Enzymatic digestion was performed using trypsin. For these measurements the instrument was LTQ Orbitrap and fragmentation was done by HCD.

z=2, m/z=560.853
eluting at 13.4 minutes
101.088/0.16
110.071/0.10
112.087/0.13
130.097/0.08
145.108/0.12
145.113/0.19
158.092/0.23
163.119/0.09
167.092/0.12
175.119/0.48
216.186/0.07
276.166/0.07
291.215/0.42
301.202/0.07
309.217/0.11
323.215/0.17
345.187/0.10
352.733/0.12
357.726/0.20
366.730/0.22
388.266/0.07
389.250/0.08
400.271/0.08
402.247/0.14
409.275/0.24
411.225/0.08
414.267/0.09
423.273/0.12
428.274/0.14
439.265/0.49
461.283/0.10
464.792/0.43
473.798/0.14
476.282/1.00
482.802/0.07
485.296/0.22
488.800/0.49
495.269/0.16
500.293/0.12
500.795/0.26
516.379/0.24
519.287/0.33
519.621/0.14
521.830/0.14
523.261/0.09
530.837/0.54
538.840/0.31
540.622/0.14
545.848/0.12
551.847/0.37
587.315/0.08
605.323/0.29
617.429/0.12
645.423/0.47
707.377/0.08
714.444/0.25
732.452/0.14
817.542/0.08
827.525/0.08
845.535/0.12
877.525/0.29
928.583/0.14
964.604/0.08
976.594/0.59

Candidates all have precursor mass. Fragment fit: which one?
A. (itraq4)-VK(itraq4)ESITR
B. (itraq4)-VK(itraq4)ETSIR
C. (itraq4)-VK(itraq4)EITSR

The answer is (itraq4)-VK(itraq4)ESITR, option A.

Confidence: confident, 99%
Annotation:
476.282 → y4
439.265 → y6++
175.119 → y1
645.423 → b3
464.792 → b6-H2O++
551.847 → prec-H2O++
877.525 → y6
605.323 → y5
714.444 → b4-H2O
516.379 → b2
158.092 → y1-NH3
366.730 → b4++
357.726 → b4-H2O++
402.247 → int(K(itraq4)E)
732.452 → b4
928.583 → b6-H2O
473.798 → b6++
112.087 → imm(R-NH3)
617.429 → a3
423.273 → b5++
845.535 → b5
414.267 → b5-H2O++
827.525 → b5-H2O
817.542 → a5
587.315 → y5-H2O
389.250 → y3
276.166 → y2
216.186 → a1